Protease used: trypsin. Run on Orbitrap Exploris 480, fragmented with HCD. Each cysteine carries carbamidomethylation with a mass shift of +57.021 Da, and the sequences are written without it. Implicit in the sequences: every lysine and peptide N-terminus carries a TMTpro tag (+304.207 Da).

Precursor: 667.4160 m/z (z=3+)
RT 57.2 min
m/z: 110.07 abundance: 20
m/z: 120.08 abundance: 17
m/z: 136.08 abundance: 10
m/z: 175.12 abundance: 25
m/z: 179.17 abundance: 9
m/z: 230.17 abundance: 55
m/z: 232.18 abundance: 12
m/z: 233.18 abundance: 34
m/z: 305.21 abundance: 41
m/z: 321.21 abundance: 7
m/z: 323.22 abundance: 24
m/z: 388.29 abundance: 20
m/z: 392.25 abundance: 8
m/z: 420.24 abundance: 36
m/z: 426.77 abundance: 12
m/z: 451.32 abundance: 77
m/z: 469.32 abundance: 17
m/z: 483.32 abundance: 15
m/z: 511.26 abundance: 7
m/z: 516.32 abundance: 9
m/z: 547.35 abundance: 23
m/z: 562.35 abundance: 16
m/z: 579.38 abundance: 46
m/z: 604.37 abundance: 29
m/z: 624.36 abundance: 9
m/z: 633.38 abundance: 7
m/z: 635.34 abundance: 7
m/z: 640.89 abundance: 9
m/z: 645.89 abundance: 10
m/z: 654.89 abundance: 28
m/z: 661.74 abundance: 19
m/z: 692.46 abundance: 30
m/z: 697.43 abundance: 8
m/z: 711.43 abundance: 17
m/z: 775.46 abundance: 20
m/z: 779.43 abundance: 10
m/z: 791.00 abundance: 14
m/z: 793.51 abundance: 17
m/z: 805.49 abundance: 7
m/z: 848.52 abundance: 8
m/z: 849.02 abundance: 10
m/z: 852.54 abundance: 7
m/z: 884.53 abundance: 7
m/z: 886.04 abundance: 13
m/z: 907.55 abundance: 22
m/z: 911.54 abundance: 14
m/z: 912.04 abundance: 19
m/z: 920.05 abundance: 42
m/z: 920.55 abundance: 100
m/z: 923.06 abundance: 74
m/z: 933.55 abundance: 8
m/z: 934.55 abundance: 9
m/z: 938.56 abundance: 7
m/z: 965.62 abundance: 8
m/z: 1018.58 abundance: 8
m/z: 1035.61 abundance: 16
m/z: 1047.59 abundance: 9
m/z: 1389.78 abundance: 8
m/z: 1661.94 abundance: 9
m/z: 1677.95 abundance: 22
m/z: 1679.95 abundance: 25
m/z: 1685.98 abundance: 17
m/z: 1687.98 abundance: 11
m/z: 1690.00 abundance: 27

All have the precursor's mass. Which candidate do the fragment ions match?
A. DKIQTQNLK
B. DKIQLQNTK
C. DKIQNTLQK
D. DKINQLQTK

The answer is C, DKIQNTLQK. Matching the b and y ions to the spectrum gives 11 for A, 11 for B, 17 for C and 11 for D.

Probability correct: 99%
Assigned peaks: 451.32 y(1) | 579.38 y(2) | 305.21 cleaved tag | 420.24 b(1) | 692.46 y(3) | 604.37 b(5)^2 | 654.89 b(6)^2 | 547.35 b(4)^2 | 907.55 y(5) | 775.46 b(8)^2 | 661.74 p-17^3 | 711.43 b(7)^2 | 793.51 y(4) | 562.35 y(2)-17 | 1035.61 y(6) | 483.32 b(3)^2 | 791.00 y(8)^2 | 426.77 b(2)^2 | 645.89 b(6)-18^2 | 965.62 b(3) | 1018.58 y(6)-17 | 392.25 a(1) | 852.54 b(2)